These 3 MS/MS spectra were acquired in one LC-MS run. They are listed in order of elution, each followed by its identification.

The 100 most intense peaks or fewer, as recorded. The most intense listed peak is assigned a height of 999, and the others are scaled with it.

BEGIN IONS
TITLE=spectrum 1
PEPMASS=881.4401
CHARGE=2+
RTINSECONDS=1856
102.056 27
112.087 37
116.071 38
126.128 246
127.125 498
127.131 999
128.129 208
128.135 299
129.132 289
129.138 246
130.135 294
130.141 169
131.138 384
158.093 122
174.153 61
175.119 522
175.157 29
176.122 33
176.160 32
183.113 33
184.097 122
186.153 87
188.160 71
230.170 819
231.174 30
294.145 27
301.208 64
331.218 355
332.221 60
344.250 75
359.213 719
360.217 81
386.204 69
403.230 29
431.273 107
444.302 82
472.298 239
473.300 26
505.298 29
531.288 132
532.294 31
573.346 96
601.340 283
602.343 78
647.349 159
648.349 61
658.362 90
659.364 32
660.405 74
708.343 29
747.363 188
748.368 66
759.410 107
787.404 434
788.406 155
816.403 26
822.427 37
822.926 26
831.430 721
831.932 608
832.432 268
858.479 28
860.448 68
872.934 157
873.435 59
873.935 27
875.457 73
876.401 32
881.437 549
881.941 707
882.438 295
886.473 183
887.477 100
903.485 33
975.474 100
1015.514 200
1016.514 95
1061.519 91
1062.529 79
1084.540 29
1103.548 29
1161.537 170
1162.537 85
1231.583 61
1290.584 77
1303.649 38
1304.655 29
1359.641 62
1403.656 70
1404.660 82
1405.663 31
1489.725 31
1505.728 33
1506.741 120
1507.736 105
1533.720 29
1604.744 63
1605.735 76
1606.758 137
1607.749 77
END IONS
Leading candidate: (tmt)-ELEGEVESEQK(succ)R
Confidence: 0.90
PTMs: a TMT 6/10/11-plex tag on the N-terminus and succinylation on K11
Calculated mass: 1760.8631 Da
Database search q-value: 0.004
Assignments:
| m/z | ion |
|---|---|
| 127.131 | tag reporter |
| 230.170 | cleaved tag |
| 359.213 | b1 |
| 881.941 | prec^2+i |
| 881.437 | prec^2 |
| 175.119 | y1 |
| 127.125 | tag reporter |
| 787.404 | b5 |
| 131.138 | tag reporter |
| 331.218 | a1 |
| 128.135 | tag reporter |
| 882.438 | prec^2+2i |
| 130.135 | tag reporter |
| 129.132 | tag reporter |
| 601.340 | b3 |
| 126.128 | tag reporter |
| 129.138 | tag reporter |
| 472.298 | b2 |
| 128.129 | tag reporter |
| 1015.514 | b7 |
| 747.363 | y5 |
| 886.473 | b6 |
| 1161.537 | y9 |
| 130.141 | tag reporter |
| 872.934 | prec-NH3^2 |
| 788.406 | b5+i |
| 531.288 | y3 |
| 158.093 | y1-NH3 |
| 759.410 | a5 |
| 887.477 | b6+i |
| 975.474 | y7 |
| 573.346 | a3 |
| 1016.514 | b7+i |
| 658.362 | b4 |
| 1162.537 | y9+i |
| 444.302 | a2 |
| 1404.660 | y11+i |
| 360.217 | b1+i |
| 602.343 | b3+i |
| 1290.584 | y10 |
| 1403.656 | y11 |
| 386.204 | y2-NH3 |
| 748.368 | y5+i |
| 1359.641 | b10 |
| 1231.583 | b9 |
| 332.221 | a1+i |
| 873.435 | prec-NH3^2+i |
| 112.087 | immonium R-NH3 |
| 176.122 | y1+i |
| 876.401 | y6 |
| 659.364 | b4+i |
| 532.294 | y3+i |
| 1405.663 | y11+2i |
| 231.174 | cleaved tag+i |
| 403.230 | y2 |
| 1084.540 | b8-H2O |
| 858.479 | a6 |
| 873.935 | prec-NH3^2+2i |
| 102.056 | immonium E |
| 473.300 | b2+i |

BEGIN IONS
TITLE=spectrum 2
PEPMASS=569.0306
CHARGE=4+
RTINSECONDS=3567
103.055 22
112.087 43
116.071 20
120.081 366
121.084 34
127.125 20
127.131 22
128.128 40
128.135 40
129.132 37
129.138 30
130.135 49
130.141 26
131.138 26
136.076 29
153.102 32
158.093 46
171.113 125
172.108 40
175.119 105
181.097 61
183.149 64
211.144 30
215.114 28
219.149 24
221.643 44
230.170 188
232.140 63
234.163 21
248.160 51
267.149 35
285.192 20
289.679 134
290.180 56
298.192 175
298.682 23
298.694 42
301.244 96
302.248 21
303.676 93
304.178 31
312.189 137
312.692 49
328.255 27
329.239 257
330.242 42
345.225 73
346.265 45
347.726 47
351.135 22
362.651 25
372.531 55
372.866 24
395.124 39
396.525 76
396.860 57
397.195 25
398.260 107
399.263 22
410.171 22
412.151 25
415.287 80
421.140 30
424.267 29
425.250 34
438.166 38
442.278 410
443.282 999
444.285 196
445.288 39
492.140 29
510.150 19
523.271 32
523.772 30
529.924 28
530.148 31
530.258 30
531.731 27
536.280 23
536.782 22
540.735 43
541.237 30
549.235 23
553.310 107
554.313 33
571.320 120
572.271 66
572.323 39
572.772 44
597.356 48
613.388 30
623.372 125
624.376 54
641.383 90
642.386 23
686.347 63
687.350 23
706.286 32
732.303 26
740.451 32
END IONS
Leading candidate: (tmt)-VNPTVFFDITADDEPLGR + a calcium ion in place of two protons (+37.947 Da) (site open)
Confidence: 0.90
Assignments:
| m/z | ion |
|---|---|
| 443.282 | b2 |
| 442.278 | y4 |
| 120.081 | immonium F |
| 329.239 | b1 |
| 444.285 | b2+i |
| 230.170 | cleaved tag |
| 623.372 | b4-H2O |
| 171.113 | int. LG |
| 571.320 | y5 |
| 553.310 | y5-H2O |
| 175.119 | y1 |
| 301.244 | a1 |
| 641.383 | b4 |
| 415.287 | a2 |
| 345.225 | y3 |
| 183.149 | int. PL-CO |
| 232.140 | y2 |
| 686.347 | y6 |
| 624.376 | b4-H2O+i |
| 130.135 | tag reporter |
| 158.093 | y1-NH3 |
| 221.643 | y4^2 |
| 112.087 | immonium R-NH3 |
| 330.242 | b1+i |
| 128.135 | tag reporter |
| 128.128 | tag reporter |
| 572.323 | y5+i |
| 445.288 | b2+2i |
| 129.132 | tag reporter |
| 425.250 | y4-NH3 |
| 121.084 | immonium F+i |
| 554.313 | y5-H2O+i |
| 740.451 | b5 |
| 129.138 | tag reporter |
| 613.388 | a4 |
| 211.144 | int. PL |
| 424.267 | y4-H2O |
| 215.114 | y2-NH3 |
| 130.141 | tag reporter |
| 131.138 | tag reporter |
| 687.350 | y6+i |
| 642.386 | b4+i |
| 127.131 | tag reporter |
| 410.171 | int. FFD |
| 302.248 | a1+i |
| 127.125 | tag reporter |

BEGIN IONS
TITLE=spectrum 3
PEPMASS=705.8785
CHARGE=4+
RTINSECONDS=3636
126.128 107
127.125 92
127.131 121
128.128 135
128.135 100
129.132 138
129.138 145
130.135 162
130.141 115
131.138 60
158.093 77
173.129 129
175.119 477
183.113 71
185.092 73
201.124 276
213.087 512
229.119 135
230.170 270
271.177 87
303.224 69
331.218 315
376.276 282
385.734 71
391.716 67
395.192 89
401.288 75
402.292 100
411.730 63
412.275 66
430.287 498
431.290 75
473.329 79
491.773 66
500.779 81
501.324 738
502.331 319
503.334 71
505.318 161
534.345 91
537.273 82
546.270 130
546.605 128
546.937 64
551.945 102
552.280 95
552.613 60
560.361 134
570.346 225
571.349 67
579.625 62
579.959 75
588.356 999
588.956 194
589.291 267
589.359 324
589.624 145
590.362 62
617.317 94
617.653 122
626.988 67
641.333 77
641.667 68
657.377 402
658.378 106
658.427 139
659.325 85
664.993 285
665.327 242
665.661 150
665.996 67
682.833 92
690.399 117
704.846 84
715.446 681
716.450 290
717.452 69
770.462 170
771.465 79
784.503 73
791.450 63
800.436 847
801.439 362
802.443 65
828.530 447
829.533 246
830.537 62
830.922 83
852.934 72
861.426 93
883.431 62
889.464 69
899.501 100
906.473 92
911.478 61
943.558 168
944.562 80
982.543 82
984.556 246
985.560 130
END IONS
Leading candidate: (tmt)-TVASPDVTVEAAVEQIDIGGVTLLR + a calcium ion in place of two protons (+37.947 Da) (site open)
Confidence: 0.90
Assignments:
| m/z | ion |
|---|---|
| 588.356 | b4 |
| 800.436 | b6 |
| 501.324 | b3 |
| 715.446 | y7 |
| 213.087 | int. PD |
| 430.287 | b2 |
| 175.119 | y1 |
| 828.530 | y8 |
| 657.377 | y12^2 |
| 801.439 | b6+i |
| 589.359 | b4+i |
| 502.331 | b3+i |
| 331.218 | b1 |
| 716.450 | y7+i |
| 201.124 | int. VT |
| 230.170 | cleaved tag |
| 829.533 | y8+i |
| 570.346 | b4-H2O |
| 943.558 | y9 |
| 130.135 | tag reporter |
| 129.138 | tag reporter |
| 658.427 | y6 |
| 129.132 | tag reporter |
| 128.128 | tag reporter |
| 229.119 | int. VE |
| 560.361 | a4 |
| 173.129 | int. VT-CO |
| 127.131 | tag reporter |
| 130.141 | tag reporter |
| 126.128 | tag reporter |
| 402.292 | a2 |
| 899.501 | b7 |
| 128.135 | tag reporter |
| 127.125 | tag reporter |
| 271.177 | y2-NH3 |
| 982.543 | b8-H2O |
| 944.562 | y9+i |
| 473.329 | a3 |
| 158.093 | y1-NH3 |
| 431.290 | b2+i |
| 401.288 | y3 |
| 185.092 | int. SP |
| 852.934 | y16-NH3^2 |
| 183.113 | int. VT-H2O |
| 503.334 | b3+2i |
| 303.224 | a1 |
| 717.452 | y7+2i |
| 571.349 | b4-H2O+i |
| 412.275 | b2-H2O |
| 802.443 | b6+2i |
| 590.362 | b4+2i |
| 830.537 | y8+2i |
| 131.138 | tag reporter |

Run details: The sample material stems from Mus musculus. Sample details: strain: C57BL/6 background; material: tibialis anterior muscle; health: mixed: healthy and Duchenne muscular dystrophy models; time: 80 weeks of age; multiplexed genotypes: wild type, mdx, mdx52 (3 mice each); fraction: IEF fraction 09. The protease here was trypsin. Note that the data were acquired on Q Exactive with HCD fragmentation.